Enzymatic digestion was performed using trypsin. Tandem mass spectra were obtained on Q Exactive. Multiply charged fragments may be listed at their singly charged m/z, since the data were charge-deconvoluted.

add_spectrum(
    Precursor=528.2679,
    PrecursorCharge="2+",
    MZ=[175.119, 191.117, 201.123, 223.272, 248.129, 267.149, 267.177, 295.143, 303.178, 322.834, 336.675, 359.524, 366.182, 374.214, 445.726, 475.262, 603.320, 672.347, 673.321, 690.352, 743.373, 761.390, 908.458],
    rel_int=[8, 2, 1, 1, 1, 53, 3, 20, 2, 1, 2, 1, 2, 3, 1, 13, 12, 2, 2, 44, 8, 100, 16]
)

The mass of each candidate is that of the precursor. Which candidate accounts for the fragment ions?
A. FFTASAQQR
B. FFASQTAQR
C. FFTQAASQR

FFASQTAQR, listed as B.

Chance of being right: 0.99
Peak assignments: y7 at 761.390, a2 at 267.149, y6 at 690.352, b2 at 295.143, y8 at 908.458, y4 at 475.262, y5 at 603.320, y7-H2O at 743.373, y1 at 175.119, y3 at 374.214, y6-H2O at 672.347, y6-H2O(2+) at 336.675, b3 at 366.182, y6-NH3 at 673.321, y2 at 303.178, y8-H2O(2+) at 445.726